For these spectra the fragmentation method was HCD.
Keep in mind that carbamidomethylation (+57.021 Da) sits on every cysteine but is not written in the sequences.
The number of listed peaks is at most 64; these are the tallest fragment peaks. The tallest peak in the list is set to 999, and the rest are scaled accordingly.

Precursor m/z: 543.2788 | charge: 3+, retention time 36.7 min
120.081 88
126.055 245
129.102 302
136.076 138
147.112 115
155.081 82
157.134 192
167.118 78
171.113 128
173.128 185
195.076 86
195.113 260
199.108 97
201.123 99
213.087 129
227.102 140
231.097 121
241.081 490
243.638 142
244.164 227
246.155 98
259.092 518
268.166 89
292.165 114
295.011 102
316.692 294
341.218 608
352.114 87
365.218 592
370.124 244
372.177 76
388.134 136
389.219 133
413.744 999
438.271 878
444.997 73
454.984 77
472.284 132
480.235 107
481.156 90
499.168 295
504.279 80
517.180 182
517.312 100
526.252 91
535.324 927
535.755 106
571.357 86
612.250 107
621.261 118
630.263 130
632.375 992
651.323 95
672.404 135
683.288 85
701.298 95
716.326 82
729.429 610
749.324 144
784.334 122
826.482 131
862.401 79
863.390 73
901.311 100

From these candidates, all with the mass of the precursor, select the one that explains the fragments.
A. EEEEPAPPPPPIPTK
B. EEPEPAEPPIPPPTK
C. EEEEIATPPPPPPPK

Best fit: C

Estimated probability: 99%
Interpreted peaks:
  147.112 y1+
  244.164 y2+
  341.218 y3+
  171.113 y3++
  438.271 y4+
  535.324 y5+
  268.166 y5++
  632.375 y6+
  316.692 y6++
  729.429 y7+
  365.218 y7++
  826.482 y8+
  413.744 y8++
  259.092 b2+
  388.134 b3+
  517.180 b4+
  630.263 b5+
  701.298 b6+
  129.102 y1-H2O+
  241.081 b2-H2O+
  370.124 b3-H2O+
  499.168 b4-H2O+
  612.250 b5-H2O+
  683.288 b6-H2O+
  784.334 b7-H2O+
  231.097 a2+
  167.118 int. PP-CO
  195.113 int. PP
  199.108 int. TP
  292.165 int. PPP
  372.177 int. EEI
  389.219 int. PPPP